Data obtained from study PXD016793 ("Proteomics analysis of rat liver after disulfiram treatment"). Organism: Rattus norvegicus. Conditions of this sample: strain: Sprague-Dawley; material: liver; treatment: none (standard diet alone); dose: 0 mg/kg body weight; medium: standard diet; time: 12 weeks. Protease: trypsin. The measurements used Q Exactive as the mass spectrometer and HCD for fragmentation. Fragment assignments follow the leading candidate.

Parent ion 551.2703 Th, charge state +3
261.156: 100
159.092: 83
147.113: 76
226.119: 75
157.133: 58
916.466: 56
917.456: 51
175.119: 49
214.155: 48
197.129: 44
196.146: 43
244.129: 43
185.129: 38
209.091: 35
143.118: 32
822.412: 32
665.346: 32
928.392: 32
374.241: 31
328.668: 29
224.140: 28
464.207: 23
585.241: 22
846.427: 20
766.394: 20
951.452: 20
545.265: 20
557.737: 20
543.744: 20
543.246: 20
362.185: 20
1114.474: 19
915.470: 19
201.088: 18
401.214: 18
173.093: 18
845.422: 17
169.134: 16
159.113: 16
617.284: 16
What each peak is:
m/z 147.113: y1 +K
m/z 261.156: y2 +N
m/z 374.241: y3 +I
m/z 822.412: y6 +DWF
m/z 951.452: y7 +E
m/z 244.129: y2-NH3
m/z 224.140: b2-H2O
m/z 362.185: b3-NH3
m/z 928.392: b8-NH3
m/z 464.207: b8-H2O 2+
m/z 1114.474: b9-NH3
m/z 557.737: b9-NH3 2+
m/z 214.155: a2
m/z 545.265: precursor-H2O 3+
m/z 159.092: Imm-W
Assignment: QLHGQHEDWFINK
Certainty: probable
Mods: none | Chemical formula: C75H106N22O21 | Precursor error: -0.7 ppm | Cleavages seen: 5 of 12 | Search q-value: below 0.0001 | From protein: Deoxyguanosine kinase (Dguok, D3ZDE4) | Position in protein: 277-289 | Observed mass: 1650.789 Da | Order not shown by the fragments: Q1-H6, D8-F10